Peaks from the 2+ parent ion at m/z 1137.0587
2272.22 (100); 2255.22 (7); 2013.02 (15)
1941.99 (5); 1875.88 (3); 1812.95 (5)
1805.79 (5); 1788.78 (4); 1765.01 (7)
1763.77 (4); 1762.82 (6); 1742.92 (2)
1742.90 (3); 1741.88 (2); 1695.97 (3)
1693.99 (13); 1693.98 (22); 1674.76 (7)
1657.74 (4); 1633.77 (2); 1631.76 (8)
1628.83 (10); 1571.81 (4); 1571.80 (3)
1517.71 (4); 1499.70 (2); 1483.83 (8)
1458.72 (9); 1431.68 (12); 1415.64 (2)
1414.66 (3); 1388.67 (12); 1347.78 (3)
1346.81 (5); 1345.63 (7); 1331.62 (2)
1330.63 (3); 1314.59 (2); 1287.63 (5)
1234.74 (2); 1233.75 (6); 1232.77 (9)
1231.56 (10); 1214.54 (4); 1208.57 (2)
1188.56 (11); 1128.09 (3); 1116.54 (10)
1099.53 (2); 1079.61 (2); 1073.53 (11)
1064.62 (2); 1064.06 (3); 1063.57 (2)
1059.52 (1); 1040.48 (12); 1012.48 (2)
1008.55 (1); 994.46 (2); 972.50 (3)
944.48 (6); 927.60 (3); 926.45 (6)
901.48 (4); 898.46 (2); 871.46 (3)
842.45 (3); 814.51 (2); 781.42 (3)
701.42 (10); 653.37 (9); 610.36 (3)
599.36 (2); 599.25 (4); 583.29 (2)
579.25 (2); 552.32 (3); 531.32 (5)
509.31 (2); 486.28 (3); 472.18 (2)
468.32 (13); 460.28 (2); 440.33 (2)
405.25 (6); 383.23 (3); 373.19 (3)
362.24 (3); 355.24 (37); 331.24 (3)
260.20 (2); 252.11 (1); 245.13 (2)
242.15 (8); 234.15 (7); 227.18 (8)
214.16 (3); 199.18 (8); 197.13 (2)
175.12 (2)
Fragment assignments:
355.24,b3+
468.32,b4+
1431.68,y12+
1116.54,y9+
1231.56,y10+
653.37,y5+
199.18,a2+
227.18,b2+
1674.76,y14+
234.15,y2+
944.48,y7+
405.25,y3+
1805.79,y15+
1657.74,y14-NH3+
1214.54,y10-NH3+
1788.78,y15-NH3+
1330.63,y11+
552.32,y4+
486.28,int IQLM
373.19,int QLM
842.45,b7+
1414.66,y12-NH3+
781.42,y6+
599.36,b5+
440.33,a4+
1059.52,y8+
Possible identities:
1) LIQLMNETVDGDYQTFK[+43.0058]SK, 0.90
Mods: carbamylation on K17 | Chemical formula: C99H157N25O34S | Monoisotopic mass: 2272.1045 Da | Matched intensity: 29% | Protein: Pyruvate dehydrogenase E1 component (aceE, A0A330GE00) | Protein positions: 311-329 | Protein's organism: Enterobacter cloacae | Measured neutral mass: 2272.103 Da

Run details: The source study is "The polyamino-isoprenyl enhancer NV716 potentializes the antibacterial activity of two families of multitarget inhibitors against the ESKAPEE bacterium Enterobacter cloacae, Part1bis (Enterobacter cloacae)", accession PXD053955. Taxon: Enterobacter cloacae. Sample conditions: strain: ATCC 23355; material: cell lysate; extract: streptavidin enrichment of click-labelled proteins. The digestion used trypsin. The data come from Q Exactive Plus. Note that fragments of known charge are reported as if singly charged.